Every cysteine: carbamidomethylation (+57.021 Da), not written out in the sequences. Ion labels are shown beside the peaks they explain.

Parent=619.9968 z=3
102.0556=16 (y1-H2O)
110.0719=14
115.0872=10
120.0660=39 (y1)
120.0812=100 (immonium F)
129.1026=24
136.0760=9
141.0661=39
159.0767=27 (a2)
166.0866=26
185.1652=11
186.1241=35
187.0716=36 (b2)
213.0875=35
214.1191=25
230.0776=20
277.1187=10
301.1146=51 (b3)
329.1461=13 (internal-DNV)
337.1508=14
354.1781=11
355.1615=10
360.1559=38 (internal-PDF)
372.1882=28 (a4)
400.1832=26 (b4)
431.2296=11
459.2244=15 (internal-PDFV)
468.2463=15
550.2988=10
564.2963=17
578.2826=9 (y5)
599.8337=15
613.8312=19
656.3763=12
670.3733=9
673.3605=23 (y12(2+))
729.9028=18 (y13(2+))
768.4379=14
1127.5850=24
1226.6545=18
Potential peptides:
1. ADNVLPTRDGKLPDFVT	0.90
Molecular formula: C82H132N22O27 | Calculated monoisotopic mass: 1856.9632 Da | Precursor error: +2.9 ppm | Intensity explained: 49% | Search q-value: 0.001 | Stretches of unproven order: A1-D2, P6-L12, P13-V16

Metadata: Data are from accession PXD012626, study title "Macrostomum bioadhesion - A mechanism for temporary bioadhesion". The analysed material came from Macrostomum lignano. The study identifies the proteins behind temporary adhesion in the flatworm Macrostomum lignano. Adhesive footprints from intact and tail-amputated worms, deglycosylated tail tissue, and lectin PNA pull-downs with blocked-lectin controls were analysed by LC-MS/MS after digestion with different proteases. Conditions of this sample: strain: DV1; material: tail tissue; extract: deglycosylated. Proteolysis: Lys-N. Run on Q Exactive, fragmented with HCD.